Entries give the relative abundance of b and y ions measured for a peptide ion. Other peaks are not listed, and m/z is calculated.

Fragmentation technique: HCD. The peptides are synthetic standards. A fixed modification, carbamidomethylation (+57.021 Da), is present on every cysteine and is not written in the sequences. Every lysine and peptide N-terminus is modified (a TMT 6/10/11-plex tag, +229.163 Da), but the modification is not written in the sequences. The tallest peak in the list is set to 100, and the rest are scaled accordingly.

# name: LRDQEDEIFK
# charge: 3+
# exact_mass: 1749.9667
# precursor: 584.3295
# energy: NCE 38
ProductMz|Rel. Int.|label
250.181|2|b2++
262.176|2|y2++
307.695|33|b3++
343.254|5|b1
376.276|61|y1
436.245|14|b5++
493.759|100|b6++
523.344|90|y2
558.280|55|b7++
614.382|15|b3
614.822|14|b8++
636.428|28|y3
688.356|6|b9++
765.471|35|y4
880.498|8|y5
986.510|13|b6
1009.540|3|y6
1115.553|16|b7
1137.599|6|y7
1228.637|4|b8
1375.706|3|b9

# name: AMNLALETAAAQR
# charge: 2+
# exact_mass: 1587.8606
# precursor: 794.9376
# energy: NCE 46
ProductMz|Rel. Int.|label
175.119|62|y1
301.207|79|b1
303.178|8|y2
374.215|8|y3
432.248|43|b2
445.252|8|y4
516.289|10|y5
546.291|100|b3
617.337|16|y6
659.375|64|b4
730.412|76|b5
746.379|3|y7
843.496|17|b6
859.463|4|y8
930.500|6|y9
972.539|8|b7
1043.584|2|y10
1073.586|2|b8
1157.627|1|y11

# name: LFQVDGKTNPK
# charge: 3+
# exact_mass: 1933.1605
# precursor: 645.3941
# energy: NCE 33
ProductMz|Rel. Int.|label
343.254|20|b1
376.276|10|y1
473.328|24|y2
490.323|10|b2
523.342|2|y5++
551.853|100|y6++
587.371|5|y3
609.366|12|y7++
618.381|8|b3
623.882|11|b7++
658.901|11|y8++
674.405|8|b8++
688.419|7|y4
717.450|6|b4
722.930|11|y9++
731.427|18|b9++
779.953|2|b10++
796.464|30|y10++
832.477|37|b5